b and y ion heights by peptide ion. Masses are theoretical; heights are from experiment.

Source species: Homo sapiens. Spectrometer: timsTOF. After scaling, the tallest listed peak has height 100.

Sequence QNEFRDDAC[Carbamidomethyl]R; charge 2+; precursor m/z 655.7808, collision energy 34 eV
335.1496 : 100 "y2"
406.1867 : 25 "y3"
521.2137 : 25 "y4"
636.2406 : 57 "y5"
675.3209 : 67 "b5"
790.3478 : 75 "b6"
792.3417 : 82 "y6"
905.3748 : 36 "b7"
1136.4425 : 83 "b9"

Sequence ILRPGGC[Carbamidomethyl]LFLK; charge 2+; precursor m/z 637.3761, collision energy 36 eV
227.1754 : 38 "b2"
260.1969 : 80 "y2"
383.2765 : 80 "b3"
407.2653 : 61 "y3"
594.3722 : 20 "b6"
680.3800 : 30 "y5"
737.4015 : 50 "y6"
754.4028 : 88 "b7"
867.4869 : 100 "b8"
891.4757 : 70 "y8"
1014.5554 : 41 "b9"
1047.5768 : 14 "y9"
1127.6394 : 41 "b10"
1160.6609 : 39 "y10"

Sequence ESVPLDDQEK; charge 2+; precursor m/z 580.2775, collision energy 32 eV
316.1503 : 6 "b3"
404.2140 : 26 "y3"
519.2409 : 22 "y4"
634.2679 : 19 "y5"
747.3519 : 24 "y6"
844.4047 : 100 "y7"
943.4731 : 11 "y8"

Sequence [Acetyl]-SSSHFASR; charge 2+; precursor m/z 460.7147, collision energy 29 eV
333.1881 : 100 "y3"
441.1729 : 50 "b4"
480.2565 : 100 "y4"
617.3154 : 86 "y5"
659.2784 : 63 "b6"
704.3475 : 87 "y6"
791.3795 : 71 "y7"

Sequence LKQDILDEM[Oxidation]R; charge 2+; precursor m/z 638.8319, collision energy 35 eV
451.1969 : 74 "y3"
485.2718 : 55 "b4"
566.2239 : 97 "y4"
679.3079 : 30 "y5"
711.4399 : 100 "b6"
792.3920 : 94 "y6"
907.4189 : 72 "y7"
955.5095 : 31 "b8"
1035.4775 : 94 "y8"

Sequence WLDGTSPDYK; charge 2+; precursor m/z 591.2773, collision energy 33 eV
300.1707 : 96 "b2"
310.1761 : 95 "y2"
425.2031 : 52 "y3"
522.2559 : 85 "y4"
710.3356 : 48 "y6"
767.3570 : 52 "y7"
882.3840 : 100 "y8"
995.4680 : 54 "y9"

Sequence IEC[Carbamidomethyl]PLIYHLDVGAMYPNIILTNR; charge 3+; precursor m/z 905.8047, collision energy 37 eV
289.1619 : 57 "y2"
390.2096 : 46 "y3"
403.1646 : 93 "b3"
470.7823 : 87 "y8++"
503.2936 : 38 "y4"
552.3140 : 86 "y9++"
616.3777 : 68 "y5"
617.8343 : 52 "y10++"
726.3855 : 57 "b6"
729.4617 : 38 "y6"
741.3765 : 100 "b13++"
806.8967 : 29 "b14++"
843.5047 : 58 "y7"
888.4284 : 98 "b15++"
889.4488 : 40 "b7"
940.5574 : 67 "y8"
1052.0564 : 7 "y18++"
1103.6207 : 30 "y9"
1157.1249 : 14 "y20++"
1237.1401 : 43 "y21++"
1353.6871 : 15 "b11"

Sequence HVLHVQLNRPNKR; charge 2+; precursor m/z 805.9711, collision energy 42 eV
237.1346 : 54 "b2"
350.2187 : 71 "b3"
514.3096 : 80 "y4"
670.4107 : 45 "y5"
714.4045 : 100 "b6"

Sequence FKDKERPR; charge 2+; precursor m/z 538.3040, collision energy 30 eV
276.1707 : 100 "b2"
428.2728 : 54 "y3"
557.3154 : 46 "y4"
685.4104 : 60 "y5"
800.4373 : 66 "y6"